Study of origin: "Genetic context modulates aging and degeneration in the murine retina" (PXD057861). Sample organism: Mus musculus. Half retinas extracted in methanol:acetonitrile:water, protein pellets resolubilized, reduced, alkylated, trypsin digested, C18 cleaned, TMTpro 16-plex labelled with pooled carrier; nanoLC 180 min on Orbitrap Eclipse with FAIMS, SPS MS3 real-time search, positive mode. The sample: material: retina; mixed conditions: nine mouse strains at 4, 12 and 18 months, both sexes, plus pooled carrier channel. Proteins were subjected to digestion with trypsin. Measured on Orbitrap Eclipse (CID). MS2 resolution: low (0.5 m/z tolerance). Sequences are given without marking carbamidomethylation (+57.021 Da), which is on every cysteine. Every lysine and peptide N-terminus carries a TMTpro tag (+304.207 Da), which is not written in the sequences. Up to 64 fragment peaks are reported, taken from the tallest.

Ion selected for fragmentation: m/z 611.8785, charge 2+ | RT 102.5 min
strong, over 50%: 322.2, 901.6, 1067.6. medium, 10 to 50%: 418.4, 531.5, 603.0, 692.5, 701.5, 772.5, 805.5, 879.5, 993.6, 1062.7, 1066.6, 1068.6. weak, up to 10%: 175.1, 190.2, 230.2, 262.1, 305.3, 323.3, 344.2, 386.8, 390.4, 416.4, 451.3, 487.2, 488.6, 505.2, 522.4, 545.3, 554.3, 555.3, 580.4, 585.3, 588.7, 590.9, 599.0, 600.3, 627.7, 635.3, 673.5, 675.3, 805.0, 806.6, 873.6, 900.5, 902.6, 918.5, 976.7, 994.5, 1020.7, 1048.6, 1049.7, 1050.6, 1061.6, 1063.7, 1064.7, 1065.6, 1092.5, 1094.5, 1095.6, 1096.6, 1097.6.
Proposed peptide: ILGLAEFR
Conf.: 99%
Modified residues: only the fixed ones
Formula: C51[13C]7H96N12[15N]2O14
Neutral mass: 1221.742 Da
Stretches of unproven order: G3-L4
Matched peaks:
* 305.3 = y2-NH3+
* 322.2 = y2+
* 390.4 = a1+
* 418.4 = b1+
* 451.3 = y3+
* 522.4 = y4+
* 531.5 = b2+
* 603.0 = parent-H2O++
* 692.5 = y6+
* 701.5 = b4+
* 772.5 = b5+
* 805.5 = y7+
* 806.6 = y7+ M+1
* 873.6 = a6+
* 901.6 = b6+
* 902.6 = b6+ M+1
* 1048.6 = b7+
* 1049.7 = b7+ M+1